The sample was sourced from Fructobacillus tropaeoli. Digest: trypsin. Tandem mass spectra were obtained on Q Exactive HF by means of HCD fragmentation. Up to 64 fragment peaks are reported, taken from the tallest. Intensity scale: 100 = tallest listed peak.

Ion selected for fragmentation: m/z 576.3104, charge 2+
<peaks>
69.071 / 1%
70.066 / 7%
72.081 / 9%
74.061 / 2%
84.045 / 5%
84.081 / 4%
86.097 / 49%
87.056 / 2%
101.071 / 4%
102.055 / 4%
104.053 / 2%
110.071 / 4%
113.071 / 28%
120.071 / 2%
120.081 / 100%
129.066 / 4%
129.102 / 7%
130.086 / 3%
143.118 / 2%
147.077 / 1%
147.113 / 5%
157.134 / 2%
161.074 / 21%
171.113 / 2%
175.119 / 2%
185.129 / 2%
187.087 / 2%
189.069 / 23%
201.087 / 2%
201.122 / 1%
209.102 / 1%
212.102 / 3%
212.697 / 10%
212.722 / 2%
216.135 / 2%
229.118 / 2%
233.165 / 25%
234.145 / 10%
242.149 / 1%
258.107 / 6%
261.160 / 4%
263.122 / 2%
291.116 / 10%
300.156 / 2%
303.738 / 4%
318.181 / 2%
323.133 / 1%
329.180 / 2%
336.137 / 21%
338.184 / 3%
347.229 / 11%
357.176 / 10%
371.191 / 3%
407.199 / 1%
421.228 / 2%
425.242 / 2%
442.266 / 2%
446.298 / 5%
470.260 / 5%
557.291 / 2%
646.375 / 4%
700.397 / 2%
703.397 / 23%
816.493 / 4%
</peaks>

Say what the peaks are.
147.113 y1 +K, 234.145 y2 +S, 347.229 y3 +L, 446.298 y4 +V, 646.375 y6 +AE, 703.397 y7 +G, 189.069 b2 +GM, 336.137 b3 +F, 129.102 y1-H2O, 130.086 y1-NH3, 216.135 y2-H2O, 161.074 a2, 101.071 internal GA-CO, 129.066 internal GA, 143.118 internal IG-CO, 171.113 internal IG, 201.087 internal AE, 201.122 internal LS, 229.118 internal EV, 233.165 internal FI-CO, 242.149 internal IGA, 258.107 internal GAE, 261.160 internal FI, 300.156 internal AEV, 318.181 internal FIG, 357.176 internal GAEV, 371.191 internal IGAE, 72.081 immonium V, 84.045 immonium E-H2O, 84.081 immonium K-NH3, 86.097 immonium L/I, 102.055 immonium E, 104.053 immonium M, 120.081 immonium F

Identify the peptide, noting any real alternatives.
GMFIGAEVLSK, probability 99%

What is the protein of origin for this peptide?
Beta-ketoacyl-[acyl-carrier-protein] synthase III (fabH1, A0A3F3H3G2), residues 134 to 144; it is shared, with other genes numbering 1.

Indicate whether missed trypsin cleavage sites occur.
Zero missed sites.

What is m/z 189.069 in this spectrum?
m/z 189.069 corresponds to b2, i.e. the first 2 residues (GM), charge 1+.